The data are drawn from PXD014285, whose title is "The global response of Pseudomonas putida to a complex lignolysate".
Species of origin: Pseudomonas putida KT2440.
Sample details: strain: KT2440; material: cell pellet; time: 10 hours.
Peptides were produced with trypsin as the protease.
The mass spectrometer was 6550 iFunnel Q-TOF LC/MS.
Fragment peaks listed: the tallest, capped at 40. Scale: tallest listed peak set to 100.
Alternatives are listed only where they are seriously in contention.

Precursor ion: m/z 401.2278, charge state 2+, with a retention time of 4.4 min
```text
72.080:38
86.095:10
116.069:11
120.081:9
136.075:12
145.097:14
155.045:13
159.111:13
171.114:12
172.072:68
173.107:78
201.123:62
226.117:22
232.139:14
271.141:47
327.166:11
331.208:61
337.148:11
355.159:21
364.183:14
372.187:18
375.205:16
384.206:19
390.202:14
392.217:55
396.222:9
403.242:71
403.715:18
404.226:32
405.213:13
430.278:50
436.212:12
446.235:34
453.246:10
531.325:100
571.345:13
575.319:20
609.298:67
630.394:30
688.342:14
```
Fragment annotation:
ion	m/z
y2 +GR	232.139
y3 +V	331.208
y4 +V	430.278
y5 +T	531.325
y6 +V	630.394
b2 +GN	172.072
b3 +V	271.141
b4 +T	372.187
b2-NH3	155.045
b4-NH3	355.159
b5-H2O	453.246
int(VT)	201.123
imm(V)	72.080
Match: GNVTVVGR
Confidence: 99%
Formula: C33H60N12O11
Precursor mass error: -11.7 ppm
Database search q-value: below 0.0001
Taxon: Pseudomonas putida
Stretches of unproven order: G1-N2, G7-R8